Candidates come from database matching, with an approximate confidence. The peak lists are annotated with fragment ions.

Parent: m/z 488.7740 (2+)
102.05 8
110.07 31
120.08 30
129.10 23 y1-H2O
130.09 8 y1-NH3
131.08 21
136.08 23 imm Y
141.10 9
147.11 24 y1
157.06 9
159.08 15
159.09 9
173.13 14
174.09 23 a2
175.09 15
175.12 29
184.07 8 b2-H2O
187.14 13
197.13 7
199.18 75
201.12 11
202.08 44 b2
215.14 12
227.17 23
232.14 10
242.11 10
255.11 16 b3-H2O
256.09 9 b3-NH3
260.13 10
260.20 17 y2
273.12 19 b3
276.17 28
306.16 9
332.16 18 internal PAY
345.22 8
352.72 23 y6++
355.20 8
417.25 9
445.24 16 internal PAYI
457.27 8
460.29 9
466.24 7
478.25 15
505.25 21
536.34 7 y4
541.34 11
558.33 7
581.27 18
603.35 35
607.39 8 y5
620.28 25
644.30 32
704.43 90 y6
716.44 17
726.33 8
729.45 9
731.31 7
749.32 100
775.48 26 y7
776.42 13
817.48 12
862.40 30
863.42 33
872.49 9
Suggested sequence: NSAPAYILK (very high, 99%)
Modified residues: none; Calculated monoisotopic mass: 975.5389 Da; Precursor error: -5.6 ppm; Intensity explained: 32%; Backbone bonds with an ion: 6 of 8; Observed mass: 975.533 Da; Residues the ladder does not order: N1-S2, Y6-I7
Probable co-eluting peptide: LLEDC(cam)GLR, 2+, precursor 488.25. Ions: y1 175.12, b2 227.17, y3 345.22, y4 505.25, y5 620.28, y6 749.32

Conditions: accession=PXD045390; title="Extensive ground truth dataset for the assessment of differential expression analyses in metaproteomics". Digestion protease: trypsin. Mass spectrometer Orbitrap Exploris 480, fragmentation HCD.